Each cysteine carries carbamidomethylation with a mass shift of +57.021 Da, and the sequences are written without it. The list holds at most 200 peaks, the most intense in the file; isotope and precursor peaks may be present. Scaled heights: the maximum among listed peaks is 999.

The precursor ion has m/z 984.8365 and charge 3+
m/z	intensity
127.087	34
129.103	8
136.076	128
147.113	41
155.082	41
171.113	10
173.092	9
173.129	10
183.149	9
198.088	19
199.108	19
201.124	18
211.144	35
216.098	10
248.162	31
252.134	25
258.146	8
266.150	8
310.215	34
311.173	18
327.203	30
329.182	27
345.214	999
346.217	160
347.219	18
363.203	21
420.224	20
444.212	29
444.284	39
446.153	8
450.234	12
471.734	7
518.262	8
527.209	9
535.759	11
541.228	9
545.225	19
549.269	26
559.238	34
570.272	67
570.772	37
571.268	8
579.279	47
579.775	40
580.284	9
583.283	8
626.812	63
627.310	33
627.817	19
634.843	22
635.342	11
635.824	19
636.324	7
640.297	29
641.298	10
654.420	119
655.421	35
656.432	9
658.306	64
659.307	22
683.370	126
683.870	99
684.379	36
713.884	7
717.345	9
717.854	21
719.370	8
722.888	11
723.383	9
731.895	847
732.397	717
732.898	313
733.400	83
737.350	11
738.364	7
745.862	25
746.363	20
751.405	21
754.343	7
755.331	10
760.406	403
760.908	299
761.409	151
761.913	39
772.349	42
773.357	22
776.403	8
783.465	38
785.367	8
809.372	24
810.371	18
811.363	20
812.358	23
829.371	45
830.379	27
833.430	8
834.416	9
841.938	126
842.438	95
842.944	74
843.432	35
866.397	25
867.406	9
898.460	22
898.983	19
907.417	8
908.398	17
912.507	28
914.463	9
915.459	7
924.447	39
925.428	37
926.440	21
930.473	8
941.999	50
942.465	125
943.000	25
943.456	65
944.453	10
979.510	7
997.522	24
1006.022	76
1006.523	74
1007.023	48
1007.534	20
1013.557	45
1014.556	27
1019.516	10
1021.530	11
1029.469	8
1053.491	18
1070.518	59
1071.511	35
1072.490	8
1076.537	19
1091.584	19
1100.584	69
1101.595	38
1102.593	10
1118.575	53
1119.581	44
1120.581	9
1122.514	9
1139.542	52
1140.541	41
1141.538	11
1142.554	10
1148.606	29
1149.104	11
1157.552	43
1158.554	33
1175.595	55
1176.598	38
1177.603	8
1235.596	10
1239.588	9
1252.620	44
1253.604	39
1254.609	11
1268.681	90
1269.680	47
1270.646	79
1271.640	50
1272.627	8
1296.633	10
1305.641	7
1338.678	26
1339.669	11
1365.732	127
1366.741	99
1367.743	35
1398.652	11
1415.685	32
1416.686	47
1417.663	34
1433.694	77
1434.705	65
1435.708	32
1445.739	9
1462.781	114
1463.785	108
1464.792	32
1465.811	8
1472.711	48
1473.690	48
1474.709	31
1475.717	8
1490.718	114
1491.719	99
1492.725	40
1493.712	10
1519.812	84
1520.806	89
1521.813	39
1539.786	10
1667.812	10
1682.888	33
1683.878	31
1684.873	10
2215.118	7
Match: LSQDDVNGIQSLYGPPPASTEEPLVPTK (confidence 0.99)
Elemental formula: C130H206N32O46
Theoretical neutral mass: 2951.4764 Da
Error: +3.8 ppm
Share of listed intensity explained: 85%
Source protein: Stromelysin-2 (MMP10, P09238)
Position in protein: 250-277
Protein's organism: Homo sapiens
Observed mass: 2951.488 Da
Identified fragments: 345.214 [y3+], 731.895 [y14++], 732.397 [y14++ 13C], 760.406 [y15++], 732.898 [y14++ 13C2], 760.908 [y15++ 13C], 346.217 [y3+ 13C], 761.409 [y15++ 13C2], 136.076 [imm. Y], 1365.732 [y13+], 683.370 [y13++], 841.938 [y16++], 942.465 [b9+], 654.420 [y6+], 1490.718 [b14+], 1462.781 [y14+], 1463.785 [y14+ 13C], 1366.741 [y13+ 13C], 683.870 [y13++ 13C], 1491.719 [b14+ 13C], 842.438 [y16++ 13C], 1268.681 [y12+], 1520.806 [y15+ 13C], 1519.812 [y15+], 733.400 [y14++ 13C3], 1270.646 [b12+], 1433.694 [b13+], 1006.022 [y19++], 842.944 [y16++ 13C2], 1006.523 [y19++ 13C], 1100.584 [y10+], 1434.705 [b13+ 13C], 658.306 [b6+], 1070.518 [b10+], 1139.542 [b11-H2O+], 1271.640 [b12+ 13C], 941.999 [y18++], 1007.023 [y19++ 13C2], 1472.711 [b14-H2O+], 1473.690 [b14-NH3+], 1269.680 [y12+ 13C], 1416.686 [b13-NH3+], 1013.557 [y9+], 829.371 [b8+], 1252.620 [b12-H2O+], 1157.552 [b11+], 772.349 [b7+], 1140.541 [b11-H2O+ 13C], 155.082 [internal GP], 147.113 [y1+], 1492.725 [b14+ 13C2], 761.913 [y15++ 13C3], 924.447 [b9-H2O+], 1253.604 [b12-NH3+], 444.284 [y4+], 1521.813 [y15+ 13C2], 783.465 [y7+], 1101.595 [y10+ 13C], 925.428 [b9-NH3+], 655.421 [y6+ 13C], 1367.743 [y13+ 13C2], 211.144 [internal PL], 559.238 [b5+], 127.087 [internal GP-CO], 310.215 [internal PLV], 1682.888 [y16+], 1158.554 [b11+ 13C], 1415.685 [b13-H2O+], 1464.792 [y14+ 13C2], 1435.708 [b13+ 13C2], 1683.878 [y16+ 13C], 248.162 [y2+], 327.203 [y3-H2O+], 640.297 [b6-H2O+], 444.212 [b4+], 912.507 [y8+], 830.379 [b8+ 13C], 1014.556 [y9+ 13C], 329.182 [b3+], 252.134 [internal GPP], 997.522 [y19-NH3++], 634.843 [y12++], 773.357 [b7+ 13C], 659.307 [b6+ 13C], 751.405 [y15-H2O++], 363.203 [internal PPPA], 926.440 [b9-NH3+ 13C], 811.363 [b8-H2O+], 198.088 [internal SQ-H2O], 199.108 [internal PT], 201.124 [b2+], 311.173 [b3-H2O+], 1053.491 [b10-NH3+], 347.219 [y3+ 13C2], 450.234 [internal PPPAS], 1254.609 [b12-NH3+ 13C], 1141.538 [b11-H2O+ 13C2], 722.888 [y14-H2O++], 635.342 [y12++ 13C], 755.331 [b7-NH3+], 1684.873 [y16+ 13C2], 641.298 [b6-H2O+ 13C], 1102.593 [y10+ 13C2], 216.098 [internal SQ], 171.113 [internal GI], 1667.812 [b16-NH3+], 173.129 [a2+], 183.149 [internal PL-CO], 723.383 [y14-H2O++ 13C], 541.228 [b5-H2O+], 914.463 [a9+], 446.153 [internal SQDD], 129.103 [y1-H2O+], 833.430 [y16-NH3++], 266.150 [internal PPA], 754.343 [b7-H2O+], 915.459 [a9+ 13C]

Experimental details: The specimen is from Homo sapiens. Digest: trypsin. Acquired with HCD fragmentation.